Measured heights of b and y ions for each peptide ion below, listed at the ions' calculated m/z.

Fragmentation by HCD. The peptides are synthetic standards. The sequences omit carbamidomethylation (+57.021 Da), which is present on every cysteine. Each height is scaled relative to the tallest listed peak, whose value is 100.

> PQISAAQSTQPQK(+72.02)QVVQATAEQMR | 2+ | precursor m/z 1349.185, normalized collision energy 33
(175.119, 49.7%) <y_1>
(226.119, 58.1%) <b_2>
(339.203, 29.3%) <b_3>
(434.218, 29.7%) <y_3>
(497.272, 29.9%) <b_5>
(696.367, 36.1%) <b_7>
(934.441, 51.5%) <y_8>
(1012.506, 39.8%) <b_10>
(1460.753, 29.4%) <y_12>
(1685.864, 100.0%) <y_14>

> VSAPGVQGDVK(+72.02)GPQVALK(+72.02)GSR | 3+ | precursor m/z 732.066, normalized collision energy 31
(175.119, 49.9%) <y_1>
(187.108, 15.0%) <b_2>
(258.145, 17.9%) <b_3>
(262.151, 9.8%) <y_2>
(319.172, 39.5%) <y_3>
(352.208, 2.2%) <y_6++>
(355.198, 10.9%) <b_4>
(412.219, 23.4%) <b_5>
(511.287, 28.6%) <b_6>
(514.298, 53.4%) <y_9++>
(519.289, 45.7%) <y_4>
(542.809, 4.1%) <y_10++>
(555.793, 1.0%) <b_11++>
(584.304, 2.3%) <b_12++>
(632.373, 42.0%) <y_5>
(642.867, 9.6%) <y_11++>
(696.367, 3.0%) <b_8>
(703.410, 100.0%) <y_6>
(746.394, 1.5%) <b_15++>
(802.478, 50.9%) <y_7>
(811.394, 18.1%) <b_9>
(910.463, 36.6%) <b_10>
(920.500, 1.9%) <y_17++>
(930.537, 10.1%) <y_8>
(969.026, 5.4%) <y_18++>
(1027.589, 37.3%) <y_9>
(1084.611, 71.7%) <y_10>
(1110.579, 8.0%) <b_11>
(1284.727, 7.2%) <y_11>
(1392.712, 6.9%) <b_14>

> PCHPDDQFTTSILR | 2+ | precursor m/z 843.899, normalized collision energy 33
(175.119, 10.1%) <y_1>
(258.091, 14.1%) <b_2>
(288.203, 5.0%) <y_2>
(395.150, 21.7%) <b_3>
(401.287, 1.1%) <y_3>
(488.319, 2.2%) <y_4>
(589.367, 3.3%) <y_5>
(607.229, 1.5%) <b_5>
(646.828, 7.1%) <y_11++>
(690.414, 5.1%) <y_6>
(715.357, 15.6%) <y_12++>
(722.256, 2.8%) <b_6>
(795.372, 5.4%) <y_13++>
(837.483, 6.1%) <y_7>
(850.315, 0.8%) <b_7>
(965.541, 16.5%) <y_8>
(1080.568, 14.1%) <y_9>
(1195.595, 11.4%) <y_10>
(1286.511, 0.8%) <b_11>
(1292.648, 100.0%) <y_11>
(1429.707, 9.8%) <y_12>

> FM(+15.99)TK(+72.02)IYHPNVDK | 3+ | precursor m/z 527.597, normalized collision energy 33
(147.113, 33.4%) <y_1>
(262.140, 19.9%) <y_2>
(286.656, 10.5%) <y_5++>
(295.111, 20.1%) <b_2>
(355.183, 6.3%) <b_5++>
(355.185, 6.3%) <y_6++>
(361.208, 8.6%) <y_3>
(396.159, 2.8%) <b_3>
(436.715, 3.0%) <b_6++>
(436.717, 3.0%) <y_7++>
(475.251, 10.1%) <y_4>
(493.259, 6.1%) <y_8++>
(572.304, 100.0%) <y_5>
(593.317, 17.8%) <y_9++>
(596.275, 2.5%) <b_4>
(643.841, 24.4%) <y_10++>
(709.359, 26.7%) <b_5>
(709.363, 26.7%) <y_6>
(717.358, 6.0%) <y_11++>
(872.422, 32.5%) <b_6>
(872.426, 32.5%) <y_7>
(985.510, 31.7%) <y_8>
(1185.626, 8.6%) <y_9>
(1286.674, 1.4%) <y_10>

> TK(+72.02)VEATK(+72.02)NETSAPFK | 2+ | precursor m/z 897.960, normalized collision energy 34
(147.113, 24.0%) <y_1>
(294.181, 7.6%) <y_2>
(302.171, 100.0%) <b_2>
(391.234, 48.3%) <y_3>
(401.239, 35.8%) <b_3>
(462.271, 12.0%) <y_4>
(549.303, 9.7%) <y_5>
(650.351, 13.1%) <y_6>
(779.393, 11.1%) <y_7>
(893.436, 18.6%) <y_8>
(1093.552, 11.4%) <y_9>
(1194.600, 20.0%) <y_10>
(1265.637, 19.3%) <y_11>
(1394.680, 40.5%) <y_12>
(1493.748, 26.6%) <y_13>

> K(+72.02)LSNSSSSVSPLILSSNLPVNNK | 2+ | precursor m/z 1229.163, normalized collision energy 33
(147.113, 6.0%) <y_1>
(261.156, 6.2%) <y_2>
(314.207, 16.4%) <b_2>
(375.199, 29.1%) <y_3>
(401.239, 21.5%) <b_3>
(515.282, 9.1%) <b_4>
(571.320, 100.0%) <y_5>
(602.314, 12.9%) <b_5>
(684.404, 10.4%) <y_6>
(885.479, 5.6%) <y_8>
(972.511, 21.8%) <y_9>
(1085.595, 17.8%) <y_10>
(1408.816, 15.7%) <y_13>
(1495.848, 12.9%) <y_14>

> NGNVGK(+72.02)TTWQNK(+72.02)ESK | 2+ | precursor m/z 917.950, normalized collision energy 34
(147.113, 12.3%) <y_1>
(172.072, 46.4%) <b_2>
(234.145, 33.6%) <y_2>
(286.115, 80.4%) <b_3>
(363.187, 14.6%) <y_3>
(385.183, 35.3%) <b_4>
(442.204, 11.2%) <b_5>
(563.304, 21.2%) <y_4>
(642.321, 10.2%) <b_6>
(677.346, 48.7%) <y_5>
(805.405, 28.1%) <y_6>
(991.484, 54.3%) <y_7>
(1092.532, 61.9%) <y_8>
(1193.580, 100.0%) <y_9>
(1393.696, 15.4%) <y_10>
(1450.717, 89.2%) <y_11>
(1549.786, 14.5%) <y_12>

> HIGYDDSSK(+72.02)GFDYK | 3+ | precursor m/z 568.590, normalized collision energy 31
(147.113, 79.7%) <y_1>
(251.150, 46.9%) <b_2>
(308.172, 16.1%) <b_3>
(310.176, 76.0%) <y_2>
(415.208, 7.8%) <y_6++>
(425.203, 12.6%) <y_3>
(458.724, 2.9%) <y_7++>
(471.235, 18.6%) <b_4>
(502.240, 1.8%) <y_8++>
(572.271, 20.8%) <y_4>
(586.262, 50.9%) <b_5>
(629.293, 100.0%) <y_5>
(701.289, 32.4%) <b_6>
(788.321, 23.1%) <b_7>
(829.409, 50.8%) <y_6>
(916.441, 7.8%) <y_7>
(1003.473, 2.7%) <y_8>
(1075.469, 3.5%) <b_9>
(1132.491, 1.2%) <b_10>
(1396.590, 1.4%) <y_11>

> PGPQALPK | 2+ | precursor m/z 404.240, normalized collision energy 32
(147.113, 63.4%) <y_1>
(155.081, 37.6%) <b_2>
(244.166, 100.0%) <y_2>
(252.134, 2.9%) <b_3>
(327.203, 45.5%) <y_6++>
(355.713, 4.0%) <y_7++>
(357.250, 9.4%) <y_3>
(380.193, 15.8%) <b_4>
(428.287, 10.9%) <y_4>
(451.230, 47.7%) <b_5>
(556.345, 7.6%) <y_5>
(564.314, 54.7%) <b_6>
(653.398, 29.6%) <y_6>
(661.367, 2.9%) <b_7>
(710.420, 61.7%) <y_7>

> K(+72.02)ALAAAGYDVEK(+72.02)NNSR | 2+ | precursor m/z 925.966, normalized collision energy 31
(175.119, 5.5%) <y_1>
(262.151, 5.3%) <y_2>
(272.160, 73.3%) <b_2>
(376.194, 7.2%) <y_3>
(385.245, 100.0%) <b_3>
(456.282, 23.3%) <b_4>
(490.237, 12.2%) <y_4>
(527.319, 14.5%) <b_5>
(598.356, 7.4%) <b_6>
(598.781, 0.2%) <y_9++>
(627.291, 0.4%) <y_10++>
(655.377, 2.3%) <b_7>
(662.810, 0.7%) <y_11++>
(681.351, 0.2%) <b_12++>
(690.353, 17.3%) <y_5>
(698.329, 0.4%) <y_12++>
(733.847, 0.2%) <y_13++>
(790.389, 0.2%) <y_14++>
(818.441, 0.8%) <b_8>
(819.396, 17.0%) <y_6>
(918.464, 20.4%) <y_7>
(933.468, 1.1%) <b_9>
(1032.536, 0.3%) <b_10>
(1033.491, 20.3%) <y_8>
(1161.579, 0.4%) <b_11>
(1196.554, 16.0%) <y_9>
(1253.576, 64.0%) <y_10>
(1324.613, 47.0%) <y_11>
(1395.650, 40.2%) <y_12>
(1466.687, 30.0%) <y_13>
(1579.771, 11.6%) <y_14>
(1650.808, 1.7%) <y_15>

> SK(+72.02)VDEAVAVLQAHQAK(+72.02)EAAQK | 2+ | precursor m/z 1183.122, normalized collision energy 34
(147.113, 8.5%) <y_1>
(275.171, 10.3%) <y_2>
(288.155, 100.0%) <b_2>
(346.208, 15.7%) <y_3>
(387.224, 33.6%) <b_3>
(417.246, 20.2%) <y_4>
(502.251, 13.0%) <b_4>
(546.288, 13.5%) <y_5>
(631.293, 11.2%) <b_5>
(702.330, 29.7%) <b_6>
(746.404, 13.0%) <y_6>
(747.407, 7.8%) <y_13++>
(782.926, 8.4%) <y_14++>
(801.399, 16.2%) <b_7>
(817.441, 29.4%) <y_7>
(872.436, 18.2%) <b_8>
(945.500, 14.1%) <y_8>
(971.504, 10.4%) <b_9>
(1082.559, 34.5%) <y_9>
(1153.596, 30.0%) <y_10>
(1281.655, 21.8%) <y_11>
(1283.684, 5.8%) <b_12>
(1394.739, 45.4%) <y_12>
(1493.807, 23.0%) <y_13>
(1548.802, 13.4%) <b_14>
(1564.844, 45.2%) <y_14>
(1663.913, 15.2%) <y_15>
(1734.950, 8.6%) <y_16>

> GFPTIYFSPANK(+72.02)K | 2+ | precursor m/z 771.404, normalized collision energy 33
(147.113, 6.6%) <y_1>
(205.097, 5.7%) <b_2>
(302.150, 2.4%) <b_3>
(347.229, 16.8%) <y_2>
(403.198, 6.4%) <b_4>
(461.272, 21.1%) <y_3>
(516.282, 7.6%) <b_5>
(532.309, 6.2%) <y_4>
(629.362, 92.2%) <y_5>
(669.359, 9.8%) <y_11++>
(679.345, 2.3%) <b_6>
(716.394, 69.3%) <y_6>
(863.462, 63.8%) <y_7>
(1010.498, 3.5%) <b_9>
(1026.526, 100.0%) <y_8>
(1139.609, 40.3%) <y_9>
(1240.657, 26.4%) <y_10>
(1337.710, 11.3%) <y_11>